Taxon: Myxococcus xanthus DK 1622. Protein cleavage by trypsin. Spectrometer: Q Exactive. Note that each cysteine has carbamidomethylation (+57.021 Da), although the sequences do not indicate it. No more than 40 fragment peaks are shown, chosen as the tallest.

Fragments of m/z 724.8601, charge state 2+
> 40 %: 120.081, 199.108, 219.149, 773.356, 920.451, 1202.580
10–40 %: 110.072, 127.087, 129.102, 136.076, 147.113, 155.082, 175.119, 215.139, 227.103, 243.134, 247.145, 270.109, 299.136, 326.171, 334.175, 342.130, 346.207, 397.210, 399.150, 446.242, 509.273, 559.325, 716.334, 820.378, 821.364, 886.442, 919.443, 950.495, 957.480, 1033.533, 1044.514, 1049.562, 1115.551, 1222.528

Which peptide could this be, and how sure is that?
FVSASAIGYYGGTR 99%

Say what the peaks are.
120.08 (imm F); 136.08 (imm Y); 175.12 (y1); 219.15 (a2); 247.15 (b2); 334.18 (b3); 716.33 (y6); 773.36 (y7); 886.44 (y8); 957.48 (y9); 1044.51 (y10); 1115.55 (y11); 1202.58 (y12)